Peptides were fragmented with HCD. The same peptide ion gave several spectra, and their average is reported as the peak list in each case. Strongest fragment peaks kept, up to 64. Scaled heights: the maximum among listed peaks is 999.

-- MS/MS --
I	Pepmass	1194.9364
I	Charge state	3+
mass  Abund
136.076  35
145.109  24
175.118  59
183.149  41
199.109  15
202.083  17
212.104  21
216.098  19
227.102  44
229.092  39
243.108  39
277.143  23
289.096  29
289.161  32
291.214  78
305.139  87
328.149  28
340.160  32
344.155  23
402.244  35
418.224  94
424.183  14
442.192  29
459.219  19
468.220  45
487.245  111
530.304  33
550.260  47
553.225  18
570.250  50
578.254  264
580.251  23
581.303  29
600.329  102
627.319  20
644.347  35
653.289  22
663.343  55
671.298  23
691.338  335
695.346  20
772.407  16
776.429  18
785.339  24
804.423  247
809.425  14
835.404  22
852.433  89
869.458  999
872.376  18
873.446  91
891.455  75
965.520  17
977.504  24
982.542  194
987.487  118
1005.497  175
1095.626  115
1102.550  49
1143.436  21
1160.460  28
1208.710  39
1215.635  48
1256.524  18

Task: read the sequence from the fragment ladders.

With a charge of 3+, the precursor at m/z 1194.9364 amounts to 3581.787 Da as a neutral molecule.

The y series is read from the C-terminus and starts from water plus a proton (19.018):
y1 175.118: +156.100 = R
y2 289.161: +114.043 = N
y3 402.244: +113.083 = L/I
y4 530.304: +128.060 = Q
y5 644.347: +114.043 = N
y6 772.407: +128.060 = Q
y7 869.458: +97.051 = P
y8 982.542: +113.084 = L/I
y9 1095.626: +113.084 = L/I
y10 1208.710: +113.084 = L/I
From the final y ion to the full peptide (MH+): 2374.08 = a gap (residues unknown)

b series, read from the N-terminus, starting from a proton (1.007):
b? 305.139: +304.132 = a gap (could be C + G, after taking off the terminal +144.10, in either order)
b? 418.224: +113.085 = L/I
b? 578.254: +160.030 = a gap (could be C + G, in either order)
b? 691.338: +113.084 = L/I
b? 804.423: +113.085 = L/I
b? 891.455: +87.032 = S
b? 1005.497: +114.042 = N
b? 1102.550: +97.053 = P
b? 1215.635: +113.085 = L/I

Across the two ladders, b 1215.635 to the complement of y 1208.710: 1159.46 = a gap (residues unknown)

Partial sequence: <gap 304.132>L<gap 160.030>LLSNPL<gap 1159.46>LLLPQNQLNR. I and L are not distinguished.

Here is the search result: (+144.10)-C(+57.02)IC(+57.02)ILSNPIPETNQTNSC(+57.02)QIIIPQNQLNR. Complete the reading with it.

(+144.10)-C(+57.02) accounts for the 304.132 gap (calc. 304.133).
C(+57.02) accounts for the 160.030 gap (calc. 160.031).
PETNQTNSC(+57.02)Q accounts for the 1159.46 gap (calc. 1159.456).
Total: 3581.787 Da calculated, 3581.787 Da from the precursor.

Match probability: 0.99
Fragment annotation: 175.12 -> y1 +R, 289.16 -> y2 +N, 402.24 -> y3 +L, 530.30 -> y4 +Q, 644.35 -> y5 +N, 772.41 -> y6 +Q, 869.46 -> y7 +P, 982.54 -> y8 +I, 1095.63 -> y9 +I, 1208.71 -> y10 +I, 305.14 -> b1 +(+144.10)-C(+57.02), 418.22 -> b2 +I, 578.25 -> b3 +C(+57.02), 691.34 -> b4 +I, 804.42 -> b5 +L, 891.46 -> b6 +S, 1005.50 -> b7 +N, 1102.55 -> b8 +P, 1215.64 -> b9 +I, 627.32 -> y5-NH3, 852.43 -> y7-NH3, 965.52 -> y8-NH3, 873.45 -> b6-H2O, 987.49 -> b7-H2O, 277.14 -> a1, 550.26 -> a3, 663.34 -> a4, 776.43 -> a5, 977.50 -> a7, 199.11 -> internal PE-CO, 202.08 -> internal SN, 212.10 -> internal NP, 216.10 -> internal TN, 227.10 -> internal PE, 243.11 -> internal NQ, 289.10 -> internal C(+57.02)Q, 328.15 -> internal PET, 340.16 -> internal PQN, 344.16 -> internal TNQ, 442.19 -> internal PETN, 468.22 -> internal PQNQ, 570.25 -> internal PETNQ, 581.30 -> internal PQNQL, 671.30 -> internal PETNQT, 695.35 -> internal PQNQLN, 145.11 -> cleaved tag